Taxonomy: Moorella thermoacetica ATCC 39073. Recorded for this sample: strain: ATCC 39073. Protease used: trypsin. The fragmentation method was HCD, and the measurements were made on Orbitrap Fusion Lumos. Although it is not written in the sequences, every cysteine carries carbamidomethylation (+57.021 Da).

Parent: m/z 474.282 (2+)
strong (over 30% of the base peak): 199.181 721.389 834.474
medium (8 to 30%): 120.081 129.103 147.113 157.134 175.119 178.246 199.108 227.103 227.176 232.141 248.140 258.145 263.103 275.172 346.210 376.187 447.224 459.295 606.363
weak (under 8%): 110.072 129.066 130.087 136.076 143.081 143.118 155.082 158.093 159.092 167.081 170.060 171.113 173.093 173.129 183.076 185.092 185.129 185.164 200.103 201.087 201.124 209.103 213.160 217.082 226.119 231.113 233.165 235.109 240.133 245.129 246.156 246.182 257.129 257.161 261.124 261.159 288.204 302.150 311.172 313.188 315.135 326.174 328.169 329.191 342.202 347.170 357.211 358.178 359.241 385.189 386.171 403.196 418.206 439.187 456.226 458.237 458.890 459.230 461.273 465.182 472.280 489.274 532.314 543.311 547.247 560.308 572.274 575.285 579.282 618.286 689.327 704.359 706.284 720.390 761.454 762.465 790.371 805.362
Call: LLDFLAQK (prob. 0.99)
PTMs: none
Calculated mass: 946.5488 Da
Cleavages seen: 7 of 7
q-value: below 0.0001
Observed mass: 946.549 Da
Order taken from the database: none
Peak labels: 147.113 y1, 275.172 y2, 346.210 y3, 459.295 y4, 606.363 y5, 721.389 y6, 834.474 y7, 227.176 b2, 342.202 b3, 489.274 b4, 129.103 y1-H2O, 130.087 y1-NH3, 257.161 y2-H2O, 258.145 y2-NH3, 704.359 y6-NH3, 199.181 a2, 461.273 a4, 157.134 internal-LA-CO, 185.129 internal-LA, 200.103 internal-AQ, 233.165 internal-FL-CO, 235.109 internal-DF-CO, 261.159 internal-FL, 263.103 internal-DF, 313.188 internal-LAQ, 376.187 internal-LDF, 447.224 internal-DFLA, 120.081 imm(F)